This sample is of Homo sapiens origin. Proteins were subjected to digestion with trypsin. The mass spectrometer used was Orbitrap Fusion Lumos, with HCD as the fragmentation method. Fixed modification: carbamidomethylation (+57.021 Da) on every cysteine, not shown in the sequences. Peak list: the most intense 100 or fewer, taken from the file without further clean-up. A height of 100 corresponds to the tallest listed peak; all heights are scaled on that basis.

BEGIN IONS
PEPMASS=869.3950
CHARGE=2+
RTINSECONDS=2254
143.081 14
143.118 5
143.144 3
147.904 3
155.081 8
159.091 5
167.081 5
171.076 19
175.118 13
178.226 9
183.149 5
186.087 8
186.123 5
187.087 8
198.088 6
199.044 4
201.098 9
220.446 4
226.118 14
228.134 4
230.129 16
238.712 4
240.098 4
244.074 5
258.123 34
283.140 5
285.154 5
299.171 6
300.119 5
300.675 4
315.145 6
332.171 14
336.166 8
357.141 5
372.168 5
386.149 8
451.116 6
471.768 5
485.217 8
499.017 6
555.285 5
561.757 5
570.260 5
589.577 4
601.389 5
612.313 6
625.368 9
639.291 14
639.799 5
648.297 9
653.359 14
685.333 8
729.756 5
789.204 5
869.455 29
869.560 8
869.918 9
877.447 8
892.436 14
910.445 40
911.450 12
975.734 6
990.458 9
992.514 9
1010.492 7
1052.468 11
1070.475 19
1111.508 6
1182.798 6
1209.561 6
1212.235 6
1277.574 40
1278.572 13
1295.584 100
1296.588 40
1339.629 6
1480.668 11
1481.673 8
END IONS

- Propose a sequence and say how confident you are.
  AWGQPQCPQSIM[Oxidation]YR (99%)

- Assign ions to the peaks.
  y10 1295.584, y10 13C 1296.588, y7 910.445, y10-H2O 1277.574, b2 258.123, y8 1070.475, a2 230.129, y7-H2O 892.436, internal QP 226.118, y10-H2O(2+) 639.291, y1 175.118, y10-H2O 13C 1278.572, y7 13C 911.450, y8-H2O 1052.468, y12 1480.668, y10(2+) 648.297, y5 685.333, y3 485.217, y12 13C 1481.673, internal GQ 186.087, internal PQC 386.149, b3 315.145, internal GQP 283.140, internal WGQ 372.168, y10-H2O(2+) 13C 639.799, Imm-W 159.091

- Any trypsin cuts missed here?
  Zero.